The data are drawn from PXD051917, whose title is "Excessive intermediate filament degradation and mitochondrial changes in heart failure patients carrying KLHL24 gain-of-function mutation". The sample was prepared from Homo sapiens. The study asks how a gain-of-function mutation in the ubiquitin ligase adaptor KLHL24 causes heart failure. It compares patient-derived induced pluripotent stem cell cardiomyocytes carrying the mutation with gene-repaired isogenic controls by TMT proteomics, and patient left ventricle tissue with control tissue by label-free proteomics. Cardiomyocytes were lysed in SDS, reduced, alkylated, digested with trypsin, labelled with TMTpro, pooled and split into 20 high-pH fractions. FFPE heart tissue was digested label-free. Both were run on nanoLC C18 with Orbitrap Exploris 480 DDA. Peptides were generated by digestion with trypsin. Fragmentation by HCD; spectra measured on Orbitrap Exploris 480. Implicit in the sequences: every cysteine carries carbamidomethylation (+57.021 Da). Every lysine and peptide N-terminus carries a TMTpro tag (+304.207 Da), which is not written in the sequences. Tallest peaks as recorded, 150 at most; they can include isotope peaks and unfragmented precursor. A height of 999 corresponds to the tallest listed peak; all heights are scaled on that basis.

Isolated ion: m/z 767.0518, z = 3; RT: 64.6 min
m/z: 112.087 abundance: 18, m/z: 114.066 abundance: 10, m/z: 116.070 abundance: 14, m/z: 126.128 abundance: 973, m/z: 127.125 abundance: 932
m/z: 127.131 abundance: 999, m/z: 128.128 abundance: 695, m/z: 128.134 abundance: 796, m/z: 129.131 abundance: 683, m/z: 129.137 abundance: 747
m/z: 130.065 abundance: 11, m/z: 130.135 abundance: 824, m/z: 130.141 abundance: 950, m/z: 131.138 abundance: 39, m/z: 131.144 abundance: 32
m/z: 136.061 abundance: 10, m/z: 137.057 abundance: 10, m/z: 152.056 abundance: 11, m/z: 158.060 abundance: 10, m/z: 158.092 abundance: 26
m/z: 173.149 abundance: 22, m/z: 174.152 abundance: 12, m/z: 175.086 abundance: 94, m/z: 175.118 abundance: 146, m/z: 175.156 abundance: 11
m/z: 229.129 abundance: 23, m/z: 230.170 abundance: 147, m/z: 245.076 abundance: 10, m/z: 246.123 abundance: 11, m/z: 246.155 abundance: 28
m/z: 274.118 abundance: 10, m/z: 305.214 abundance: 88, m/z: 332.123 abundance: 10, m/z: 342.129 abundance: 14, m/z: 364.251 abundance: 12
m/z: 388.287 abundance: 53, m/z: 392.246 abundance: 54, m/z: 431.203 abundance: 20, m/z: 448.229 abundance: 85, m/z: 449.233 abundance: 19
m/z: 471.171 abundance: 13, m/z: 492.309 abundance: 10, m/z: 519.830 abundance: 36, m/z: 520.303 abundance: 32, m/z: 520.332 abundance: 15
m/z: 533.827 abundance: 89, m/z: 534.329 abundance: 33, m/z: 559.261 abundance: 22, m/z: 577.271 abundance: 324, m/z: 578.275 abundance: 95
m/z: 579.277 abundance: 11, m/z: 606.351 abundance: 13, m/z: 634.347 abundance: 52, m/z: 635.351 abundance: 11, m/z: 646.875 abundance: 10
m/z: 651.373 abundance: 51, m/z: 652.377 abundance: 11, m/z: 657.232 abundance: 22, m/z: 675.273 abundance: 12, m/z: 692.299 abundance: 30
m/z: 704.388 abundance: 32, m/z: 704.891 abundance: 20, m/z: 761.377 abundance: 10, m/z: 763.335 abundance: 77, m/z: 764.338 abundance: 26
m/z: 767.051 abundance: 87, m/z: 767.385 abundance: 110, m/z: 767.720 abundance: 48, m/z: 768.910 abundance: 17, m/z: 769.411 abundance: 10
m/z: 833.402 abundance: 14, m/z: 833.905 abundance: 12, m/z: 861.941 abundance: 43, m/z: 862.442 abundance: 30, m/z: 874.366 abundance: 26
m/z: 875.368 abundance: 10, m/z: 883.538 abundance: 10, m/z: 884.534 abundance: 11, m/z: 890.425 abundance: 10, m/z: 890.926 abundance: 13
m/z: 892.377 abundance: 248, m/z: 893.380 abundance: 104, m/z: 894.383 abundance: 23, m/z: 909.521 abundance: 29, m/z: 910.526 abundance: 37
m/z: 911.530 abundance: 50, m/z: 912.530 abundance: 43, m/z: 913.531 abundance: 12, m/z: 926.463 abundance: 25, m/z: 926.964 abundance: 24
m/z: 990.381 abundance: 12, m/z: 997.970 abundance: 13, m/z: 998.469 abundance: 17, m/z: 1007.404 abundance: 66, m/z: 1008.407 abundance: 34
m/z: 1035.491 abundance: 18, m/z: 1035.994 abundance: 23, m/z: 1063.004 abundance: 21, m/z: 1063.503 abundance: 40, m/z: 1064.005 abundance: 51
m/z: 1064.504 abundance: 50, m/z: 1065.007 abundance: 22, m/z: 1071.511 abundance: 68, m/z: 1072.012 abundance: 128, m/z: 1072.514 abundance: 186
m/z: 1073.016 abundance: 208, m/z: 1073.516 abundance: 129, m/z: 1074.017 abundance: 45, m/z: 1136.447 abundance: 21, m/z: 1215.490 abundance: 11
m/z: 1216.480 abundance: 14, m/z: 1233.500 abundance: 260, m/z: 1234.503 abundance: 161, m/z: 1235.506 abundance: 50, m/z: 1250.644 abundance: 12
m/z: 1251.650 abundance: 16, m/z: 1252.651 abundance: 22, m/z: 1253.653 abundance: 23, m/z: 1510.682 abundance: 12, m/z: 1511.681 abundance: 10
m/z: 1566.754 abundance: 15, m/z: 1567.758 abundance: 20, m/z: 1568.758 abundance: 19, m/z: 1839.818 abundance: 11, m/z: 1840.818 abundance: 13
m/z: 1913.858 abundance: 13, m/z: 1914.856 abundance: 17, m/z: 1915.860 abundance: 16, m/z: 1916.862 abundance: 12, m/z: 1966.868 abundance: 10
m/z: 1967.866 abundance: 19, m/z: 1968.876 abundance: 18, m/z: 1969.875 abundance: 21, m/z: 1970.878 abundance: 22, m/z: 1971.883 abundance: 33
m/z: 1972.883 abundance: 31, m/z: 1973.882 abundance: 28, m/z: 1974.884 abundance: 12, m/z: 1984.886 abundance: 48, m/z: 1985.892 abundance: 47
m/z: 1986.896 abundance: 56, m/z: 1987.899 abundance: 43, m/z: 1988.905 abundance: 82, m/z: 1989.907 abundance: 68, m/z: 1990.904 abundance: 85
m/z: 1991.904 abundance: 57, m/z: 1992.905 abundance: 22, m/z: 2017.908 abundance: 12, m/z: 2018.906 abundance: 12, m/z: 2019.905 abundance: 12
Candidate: SQNKPEDEADEW[Oxidation]AR (0.90)
Calculated monoisotopic mass: 2298.1373 Da
Mass error: -1.6 ppm
Share of listed intensity explained: 80%
Backbone bonds with an ion: 13 of 13
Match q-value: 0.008
Source protein: LIM domain-binding protein 3 (LDB3, O75112)
Annotation:
m/z 127.131: tag reporter
m/z 126.128: tag reporter
m/z 130.141: tag reporter
m/z 127.125: tag reporter
m/z 130.135: tag reporter
m/z 128.134: tag reporter
m/z 129.137: tag reporter
m/z 128.128: tag reporter
m/z 129.131: tag reporter
m/z 577.271: y4
m/z 1233.500: y10
m/z 892.377: y7
m/z 1234.503: y10 13C
m/z 175.118: y1
m/z 767.385: precursor+++ 13C
m/z 893.380: y7 13C
m/z 578.275: y4 13C
m/z 533.827: b4++
m/z 305.214: cleaved tag
m/z 767.051: precursor+++
m/z 448.229: y3
m/z 763.335: y6
m/z 1007.404: y8
m/z 392.246: b1
m/z 634.347: b3
m/z 1235.506: y10 13C2
m/z 767.720: precursor+++ 13C2
m/z 861.941: b10++
m/z 131.138: tag reporter
m/z 1008.407: y8 13C
m/z 534.329: b4++ 13C
m/z 131.144: tag reporter
m/z 520.303: b2
m/z 704.388: b7++
m/z 692.299: y5
m/z 862.442: b10++ 13C
m/z 246.155: y2
m/z 158.092: y1-NH3
m/z 764.338: y6 13C
m/z 874.366: y7-H2O
m/z 926.463: b11++
m/z 926.964: b11++ 13C
m/z 894.383: y7 13C2
m/z 229.129: y2-NH3
m/z 559.261: y4-H2O
m/z 657.232: internal PEDEAD
m/z 1136.447: y9
m/z 431.203: y3-NH3
m/z 704.891: b7++ 13C
m/z 449.233: y3 13C
m/z 112.087: immonium R-NH3
m/z 768.910: b8++
m/z 342.129: internal PED
m/z 833.402: y11++
m/z 1216.480: y10-NH3
m/z 471.171: internal PEDE
m/z 606.351: a3
m/z 890.926: y12++ 13C
m/z 833.905: y11++ 13C
m/z 990.381: y8-NH3
m/z 364.251: a1
m/z 675.273: y5-NH3
m/z 579.277: y4 13C2
m/z 246.123: internal W[Oxidation]A-CO
m/z 635.351: b3 13C
m/z 1215.490: y10-H2O
m/z 761.377: precursor-NH3+++
m/z 245.076: internal ED
m/z 492.309: a2
m/z 890.425: y12++
m/z 274.118: internal W[Oxidation]A
m/z 769.411: b8++ 13C
m/z 332.123: internal EW[Oxidation]
m/z 646.875: b6++
m/z 875.368: y7-H2O 13C